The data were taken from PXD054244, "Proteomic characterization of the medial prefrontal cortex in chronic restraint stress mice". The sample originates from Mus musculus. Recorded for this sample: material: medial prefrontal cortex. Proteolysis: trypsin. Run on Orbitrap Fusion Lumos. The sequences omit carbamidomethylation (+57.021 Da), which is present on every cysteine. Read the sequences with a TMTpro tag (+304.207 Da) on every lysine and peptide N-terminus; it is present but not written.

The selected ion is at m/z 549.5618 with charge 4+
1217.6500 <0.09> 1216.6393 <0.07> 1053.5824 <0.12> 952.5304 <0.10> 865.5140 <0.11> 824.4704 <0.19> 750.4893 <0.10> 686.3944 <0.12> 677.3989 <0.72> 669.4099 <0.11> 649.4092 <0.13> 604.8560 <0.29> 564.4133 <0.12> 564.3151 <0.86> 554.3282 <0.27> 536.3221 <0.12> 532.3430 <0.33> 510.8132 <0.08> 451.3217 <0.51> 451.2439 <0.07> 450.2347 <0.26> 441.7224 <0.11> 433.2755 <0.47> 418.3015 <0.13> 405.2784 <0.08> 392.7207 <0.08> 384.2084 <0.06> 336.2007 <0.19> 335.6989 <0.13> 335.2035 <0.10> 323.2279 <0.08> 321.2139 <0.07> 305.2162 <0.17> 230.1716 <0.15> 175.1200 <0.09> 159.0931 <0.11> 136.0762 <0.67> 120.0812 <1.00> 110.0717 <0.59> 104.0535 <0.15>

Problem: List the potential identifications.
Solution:
  GAMIFYTSGTTGRPK, near certain

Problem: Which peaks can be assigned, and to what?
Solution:
104.0535,imm. M
120.0812,imm. F
136.0762,imm. Y
305.2162,cleaved tag
405.2784,a2
433.2755,b2
451.3217,y1
510.8132,y7++
536.3221,a3
554.3282,y8++
564.3151,b3
604.8560,y9++
649.4092,a4
677.3989,b4
824.4704,b5

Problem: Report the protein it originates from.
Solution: Malonate--CoA ligase ACSF3, mitochondrial (Acsf3, Q3URE1), residues 196 to 210.

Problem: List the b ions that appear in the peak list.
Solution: b2, b3, b4 and b5.